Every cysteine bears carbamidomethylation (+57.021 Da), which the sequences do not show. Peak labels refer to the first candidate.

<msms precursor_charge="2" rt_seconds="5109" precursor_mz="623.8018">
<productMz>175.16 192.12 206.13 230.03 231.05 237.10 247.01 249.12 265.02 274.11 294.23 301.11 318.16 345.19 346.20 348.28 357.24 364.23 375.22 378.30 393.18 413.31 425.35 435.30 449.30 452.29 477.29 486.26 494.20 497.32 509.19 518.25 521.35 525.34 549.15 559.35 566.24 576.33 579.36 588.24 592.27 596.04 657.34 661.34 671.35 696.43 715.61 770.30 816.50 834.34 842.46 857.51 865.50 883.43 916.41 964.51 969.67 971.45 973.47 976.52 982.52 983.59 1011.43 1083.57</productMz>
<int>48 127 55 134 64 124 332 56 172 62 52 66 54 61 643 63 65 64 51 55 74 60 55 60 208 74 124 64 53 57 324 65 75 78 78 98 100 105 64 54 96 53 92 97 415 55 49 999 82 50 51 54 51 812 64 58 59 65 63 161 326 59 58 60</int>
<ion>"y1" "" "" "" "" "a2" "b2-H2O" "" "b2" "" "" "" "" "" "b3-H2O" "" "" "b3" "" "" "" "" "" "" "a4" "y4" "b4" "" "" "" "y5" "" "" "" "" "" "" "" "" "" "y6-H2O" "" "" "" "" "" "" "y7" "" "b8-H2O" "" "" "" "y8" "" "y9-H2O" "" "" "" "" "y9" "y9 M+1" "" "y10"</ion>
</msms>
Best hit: YTVLCTGGYGR, near certain
Mods: only the fixed ones | Elemental formula: C54H83N15O17S | Calculated monoisotopic mass: 1245.5812 Da | Bond coverage: 7 of 10 | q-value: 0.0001

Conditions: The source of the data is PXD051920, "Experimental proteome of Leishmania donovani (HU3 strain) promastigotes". Species: Leishmania donovani. Experimental condition: strain: HU3; material: promastigote cells; time: mid-logarithmic growth phase; medium: RPMI with 10% fetal bovine serum and hemin. The proteins were cleaved with trypsin. Instrument | LTQ Orbitrap Velos. Fragment masses are of low resolution, good to about 0.5 m/z.